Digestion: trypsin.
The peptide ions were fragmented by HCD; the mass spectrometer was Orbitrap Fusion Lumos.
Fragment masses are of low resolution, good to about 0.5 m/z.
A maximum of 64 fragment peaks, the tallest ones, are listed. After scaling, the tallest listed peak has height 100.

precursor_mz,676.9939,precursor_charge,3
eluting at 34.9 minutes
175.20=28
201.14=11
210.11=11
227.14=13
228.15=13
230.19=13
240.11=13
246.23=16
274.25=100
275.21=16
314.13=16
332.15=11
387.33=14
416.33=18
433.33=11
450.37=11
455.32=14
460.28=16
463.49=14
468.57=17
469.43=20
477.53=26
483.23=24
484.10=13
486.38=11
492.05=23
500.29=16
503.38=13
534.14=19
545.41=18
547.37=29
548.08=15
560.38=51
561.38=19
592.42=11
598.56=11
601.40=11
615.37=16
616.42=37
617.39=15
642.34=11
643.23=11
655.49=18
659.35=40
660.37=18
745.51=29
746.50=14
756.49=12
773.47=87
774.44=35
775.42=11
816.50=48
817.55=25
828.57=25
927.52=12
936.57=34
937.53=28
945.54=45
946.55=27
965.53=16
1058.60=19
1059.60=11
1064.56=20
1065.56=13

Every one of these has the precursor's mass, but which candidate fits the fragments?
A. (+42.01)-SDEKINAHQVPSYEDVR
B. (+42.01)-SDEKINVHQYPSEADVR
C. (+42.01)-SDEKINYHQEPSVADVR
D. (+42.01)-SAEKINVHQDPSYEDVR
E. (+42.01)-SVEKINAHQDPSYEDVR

Option B.

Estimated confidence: 0.98
What each peak is: 175.20 y1+; 274.25 y2+; 460.28 y4+; 773.47 y7+; 387.33 y7++; 936.57 y8+; 1064.56 y9+; 601.40 y10++; 615.37 b5+; 965.53 b8+; 483.23 b8++; 547.37 b9++; 659.35 y6-NH3+; 227.14 b2-H2O+; 828.57 b7+ or y14++; 660.37 y6-NH3+ isotope; 774.44 y7+ isotope; 1065.56 y9+ isotope